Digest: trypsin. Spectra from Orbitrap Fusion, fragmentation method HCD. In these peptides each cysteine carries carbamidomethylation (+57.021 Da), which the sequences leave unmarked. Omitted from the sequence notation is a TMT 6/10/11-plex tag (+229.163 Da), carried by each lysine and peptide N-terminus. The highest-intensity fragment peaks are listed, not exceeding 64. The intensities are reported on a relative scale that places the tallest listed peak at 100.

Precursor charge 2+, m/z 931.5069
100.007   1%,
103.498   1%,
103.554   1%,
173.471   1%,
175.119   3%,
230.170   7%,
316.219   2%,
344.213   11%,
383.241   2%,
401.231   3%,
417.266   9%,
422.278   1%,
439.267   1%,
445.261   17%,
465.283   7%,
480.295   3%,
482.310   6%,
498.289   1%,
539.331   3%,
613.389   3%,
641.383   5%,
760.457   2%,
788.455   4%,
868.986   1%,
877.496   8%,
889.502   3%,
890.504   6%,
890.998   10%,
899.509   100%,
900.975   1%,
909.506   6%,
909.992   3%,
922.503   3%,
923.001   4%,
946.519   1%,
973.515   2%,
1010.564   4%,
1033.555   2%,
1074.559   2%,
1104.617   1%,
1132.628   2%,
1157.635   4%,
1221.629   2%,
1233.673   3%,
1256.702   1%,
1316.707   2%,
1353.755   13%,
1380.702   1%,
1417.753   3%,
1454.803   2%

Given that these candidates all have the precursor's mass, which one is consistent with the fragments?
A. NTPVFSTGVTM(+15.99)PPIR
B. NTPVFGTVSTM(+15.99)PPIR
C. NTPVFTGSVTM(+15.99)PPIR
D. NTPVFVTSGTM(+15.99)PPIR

C, that is, NTPVFTGSVTM(+15.99)PPIR.

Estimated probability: 99%
Identified fragments: parent-CH4SO 2+ at 899.509, b2 at 445.261, y13-CH4SO at 1353.755, b1 at 344.213, a2 at 417.266, tag ion at 230.170, y4-NH3 at 465.283, y4 at 482.310, b4 at 641.383, y11-CH4SO at 1157.635, parent-NH3 2+ at 923.001, b5 at 788.455, y10-CH4SO at 1010.564, y13 at 1417.753, a4 at 613.389, b10 at 1233.673, parent-H2O 2+ at 922.503, y1 at 175.119, b6 at 889.502, a1 at 316.219, y9 at 973.515, b11-CH4SO at 1316.707, y11 at 1221.629, b8 at 1033.555, y10 at 1074.559, a5 at 760.457, y14-CH4SO at 1454.803, b9 at 1132.628, y12-CH4SO at 1256.702, b7 at 946.519, b11 at 1380.702